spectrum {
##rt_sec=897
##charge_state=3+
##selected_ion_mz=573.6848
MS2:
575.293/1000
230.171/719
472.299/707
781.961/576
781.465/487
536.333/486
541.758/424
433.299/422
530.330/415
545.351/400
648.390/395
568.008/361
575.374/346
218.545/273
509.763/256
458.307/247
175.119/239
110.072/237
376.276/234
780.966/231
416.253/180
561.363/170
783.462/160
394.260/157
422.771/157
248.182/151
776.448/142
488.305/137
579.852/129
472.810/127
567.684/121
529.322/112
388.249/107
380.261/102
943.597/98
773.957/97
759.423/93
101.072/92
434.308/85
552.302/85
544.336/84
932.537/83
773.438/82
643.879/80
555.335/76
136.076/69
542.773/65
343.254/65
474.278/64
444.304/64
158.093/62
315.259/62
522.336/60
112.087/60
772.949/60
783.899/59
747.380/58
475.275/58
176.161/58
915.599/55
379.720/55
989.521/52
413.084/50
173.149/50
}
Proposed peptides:
1. [TMT6plex]-K[TMT6plex]AEGVQSQGK[TMT6plex] (almost certain, 99%)
Modified residues: a TMT 6/10/11-plex tag on the N-terminus, a TMT 6/10/11-plex tag on K1 and a TMT 6/10/11-plex tag on K10 | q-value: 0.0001 | Source protein: Ribosome-binding protein 1 (Rrbp1, F1M853) | Organism: Rattus norvegicus | Order not shown by the fragments: K1-E3
Fragment ions: 230.171 = tag ion, 472.299 = b5++, 536.333 = b6++, 433.299 = y2, 648.390 = y4, 568.008 = prec-NH3+++, 376.276 = y1, 561.363 = y3, 394.260 = b3++, 422.771 = b4++, 776.448 = y5, 579.852 = b7++, 567.684 = prec-H2O+++, 943.597 = b5, 759.423 = y5-NH3, 101.072 = immonium Q, 544.336 = y3-NH3, 932.537 = y7, 643.879 = b8++, 379.720 = y5-H2O++

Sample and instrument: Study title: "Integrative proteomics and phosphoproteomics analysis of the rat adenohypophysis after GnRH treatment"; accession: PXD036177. This sample is of Rattus norvegicus origin. The peptides come from proteins digested with trypsin. Precursors were fragmented using HCD; instrument: Q Exactive HF.